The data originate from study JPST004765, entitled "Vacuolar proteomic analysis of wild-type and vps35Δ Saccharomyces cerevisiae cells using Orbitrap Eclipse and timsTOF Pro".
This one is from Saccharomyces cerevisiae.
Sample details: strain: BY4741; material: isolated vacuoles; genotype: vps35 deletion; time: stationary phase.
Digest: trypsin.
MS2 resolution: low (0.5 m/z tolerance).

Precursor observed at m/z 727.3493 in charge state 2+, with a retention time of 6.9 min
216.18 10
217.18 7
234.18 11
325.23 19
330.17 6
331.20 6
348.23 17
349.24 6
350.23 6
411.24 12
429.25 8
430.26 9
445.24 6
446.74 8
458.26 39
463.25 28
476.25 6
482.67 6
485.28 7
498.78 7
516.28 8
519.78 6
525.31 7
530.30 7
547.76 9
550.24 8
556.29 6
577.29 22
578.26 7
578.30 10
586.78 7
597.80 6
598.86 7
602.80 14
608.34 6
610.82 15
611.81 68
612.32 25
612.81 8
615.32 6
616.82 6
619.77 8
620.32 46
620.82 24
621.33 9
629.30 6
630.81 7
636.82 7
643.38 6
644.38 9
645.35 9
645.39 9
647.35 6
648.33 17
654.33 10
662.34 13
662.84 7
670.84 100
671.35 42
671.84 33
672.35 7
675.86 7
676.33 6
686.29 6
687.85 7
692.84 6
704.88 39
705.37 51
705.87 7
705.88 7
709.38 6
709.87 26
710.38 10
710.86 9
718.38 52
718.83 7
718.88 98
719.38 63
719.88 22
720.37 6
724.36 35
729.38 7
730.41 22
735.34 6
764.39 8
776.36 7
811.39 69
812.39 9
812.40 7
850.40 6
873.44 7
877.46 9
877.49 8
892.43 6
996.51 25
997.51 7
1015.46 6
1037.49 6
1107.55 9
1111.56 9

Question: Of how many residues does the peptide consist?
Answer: Number of residues: 12.

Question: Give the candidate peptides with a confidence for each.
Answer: LTQDK(cam)SFNDNSK
Est. probability: 90%
Lower-ranked matches: none

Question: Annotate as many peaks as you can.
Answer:
mz,ion
216.18,y2-H2O
234.18,y2
325.23,b3-H2O
330.17,y3-H2O
331.20,y3-NH3
348.23,y3
430.26,a4
445.24,y4-H2O
458.26,b4
463.25,y4
498.78,y8++
556.29,y9++
577.29,y5
578.26,y5 isotope
610.82,b10++
615.32,a5
620.32,y10++
643.38,b5
654.33,b11++
670.84,y11++
718.38,precursor-H2O++
724.36,y6
730.41,b6
811.39,y7
812.39,y7 isotope
877.46,b7
996.51,y8
997.51,y8 isotope
1111.56,y9

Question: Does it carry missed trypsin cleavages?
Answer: Zero.

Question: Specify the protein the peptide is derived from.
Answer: Pyruvate decarboxylase isozyme 1 (PDC1, P06169), residues 521 to 532.

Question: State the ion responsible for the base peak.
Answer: The peak at m/z 670.84 belongs to y11++, i.e. the last 11 residues (TQDKSFNDNSK), charge 2+.